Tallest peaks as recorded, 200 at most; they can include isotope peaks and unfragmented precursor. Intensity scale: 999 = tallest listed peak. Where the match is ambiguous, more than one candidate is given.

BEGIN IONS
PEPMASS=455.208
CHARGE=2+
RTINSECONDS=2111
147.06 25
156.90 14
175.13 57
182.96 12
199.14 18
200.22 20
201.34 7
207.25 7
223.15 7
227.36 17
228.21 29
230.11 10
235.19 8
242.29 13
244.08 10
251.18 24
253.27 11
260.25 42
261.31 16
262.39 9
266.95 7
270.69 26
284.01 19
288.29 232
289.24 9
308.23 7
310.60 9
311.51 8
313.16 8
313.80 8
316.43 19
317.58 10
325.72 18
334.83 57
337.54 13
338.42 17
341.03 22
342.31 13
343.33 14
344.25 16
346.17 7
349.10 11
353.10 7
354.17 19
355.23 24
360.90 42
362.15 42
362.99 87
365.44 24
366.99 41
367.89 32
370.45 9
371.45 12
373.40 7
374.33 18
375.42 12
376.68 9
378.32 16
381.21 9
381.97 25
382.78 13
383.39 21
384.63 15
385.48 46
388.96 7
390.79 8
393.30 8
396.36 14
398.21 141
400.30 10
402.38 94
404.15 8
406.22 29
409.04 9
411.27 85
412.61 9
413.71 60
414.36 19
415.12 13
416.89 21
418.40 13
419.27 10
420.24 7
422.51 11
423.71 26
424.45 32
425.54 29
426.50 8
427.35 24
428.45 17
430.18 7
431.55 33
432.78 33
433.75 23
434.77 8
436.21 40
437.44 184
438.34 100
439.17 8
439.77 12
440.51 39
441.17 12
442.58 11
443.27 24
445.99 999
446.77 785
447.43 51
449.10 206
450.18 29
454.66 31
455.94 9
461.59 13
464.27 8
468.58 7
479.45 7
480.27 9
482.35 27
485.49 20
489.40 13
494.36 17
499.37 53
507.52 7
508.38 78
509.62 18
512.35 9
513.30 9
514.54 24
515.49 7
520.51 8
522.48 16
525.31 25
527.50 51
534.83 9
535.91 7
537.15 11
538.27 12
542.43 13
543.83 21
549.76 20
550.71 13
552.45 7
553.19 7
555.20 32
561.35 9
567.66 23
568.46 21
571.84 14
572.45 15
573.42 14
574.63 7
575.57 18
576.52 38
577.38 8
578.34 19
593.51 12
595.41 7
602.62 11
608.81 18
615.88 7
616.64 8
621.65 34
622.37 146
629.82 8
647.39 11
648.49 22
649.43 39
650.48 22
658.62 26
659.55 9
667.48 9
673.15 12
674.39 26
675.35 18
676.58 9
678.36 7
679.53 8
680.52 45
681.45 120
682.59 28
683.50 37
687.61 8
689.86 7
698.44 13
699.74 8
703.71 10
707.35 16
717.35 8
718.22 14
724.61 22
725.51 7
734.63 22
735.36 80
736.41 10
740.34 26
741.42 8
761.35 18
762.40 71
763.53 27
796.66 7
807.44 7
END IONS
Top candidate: unknown
Measured neutral mass: 908.401 Da

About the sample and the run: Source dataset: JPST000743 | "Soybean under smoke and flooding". Recorded for this sample: organism: Glycine max. The digest was prepared with trypsin. The instrument was LTQ Orbitrap. Low-resolution MS/MS; allow 0.5 m/z on fragment masses.